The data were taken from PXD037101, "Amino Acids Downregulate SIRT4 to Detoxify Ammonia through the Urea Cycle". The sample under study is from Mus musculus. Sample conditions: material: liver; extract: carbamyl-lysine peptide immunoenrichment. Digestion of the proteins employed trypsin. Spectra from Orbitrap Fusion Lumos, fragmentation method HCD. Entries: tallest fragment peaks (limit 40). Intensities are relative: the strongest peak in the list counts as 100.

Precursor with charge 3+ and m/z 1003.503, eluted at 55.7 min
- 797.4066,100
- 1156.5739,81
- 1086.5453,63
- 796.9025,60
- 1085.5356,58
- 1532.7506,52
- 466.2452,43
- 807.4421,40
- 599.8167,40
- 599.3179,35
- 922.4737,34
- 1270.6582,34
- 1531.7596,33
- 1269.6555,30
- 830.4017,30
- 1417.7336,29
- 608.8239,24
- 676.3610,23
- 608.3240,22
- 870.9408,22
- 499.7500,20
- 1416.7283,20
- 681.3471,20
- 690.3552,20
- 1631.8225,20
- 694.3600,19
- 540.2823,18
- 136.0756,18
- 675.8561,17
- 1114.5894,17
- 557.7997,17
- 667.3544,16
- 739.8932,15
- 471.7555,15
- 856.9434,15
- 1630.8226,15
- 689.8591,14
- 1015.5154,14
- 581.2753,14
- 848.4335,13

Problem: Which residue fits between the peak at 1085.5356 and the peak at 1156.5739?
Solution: Subtraction gives 71.0383, which matches the residue mass of alanine (A) (71.0371).

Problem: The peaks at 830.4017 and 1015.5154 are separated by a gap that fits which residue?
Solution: The spacing comes out at 185.1137. That corresponds to lysine (K) with carbamidomethylation, residue mass 185.1164.

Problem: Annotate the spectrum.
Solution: y3 +QYR 466.2452 | y4 +D 581.2753 | y5 +L 694.3600 | y6 +I 807.4421 | y7 +D 922.4737 | y8 +Y 1085.5356 | y9 +A 1156.5739 | y10 +L 1269.6555 | y11 +F 1416.7283 | y12 +D 1531.7596 | y13 +V 1630.8226 | b7 830.4017 | b8 +K(+57.02) 1015.5154 | b9 +V 1114.5894 | b9 2+ 557.7997 | b10 2+ +T 608.3240 | b11 2+ +Y 689.8591 | b13 2+ +VD 796.9025 | b8-NH3 2+ 499.7500 | b10-H2O 2+ 599.3179 | b10-NH3 2+ 599.8167 | b11-NH3 2+ 681.3471 | imm(Y) 136.0756 | b10 2+ iso1 608.8239 | b11 2+ iso1 690.3552 | b13 2+ iso1 797.4066 | y8 iso1 1086.5453 | y10 iso1 1270.6582 | y11 iso1 1417.7336 | y12 iso1 1532.7506 | y13 iso1 1631.8225

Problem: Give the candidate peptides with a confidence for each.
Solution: RPWFAGDK(+57.02)VTYVDFLAYDILDQYR, probability 0.90

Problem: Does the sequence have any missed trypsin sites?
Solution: Count: 0.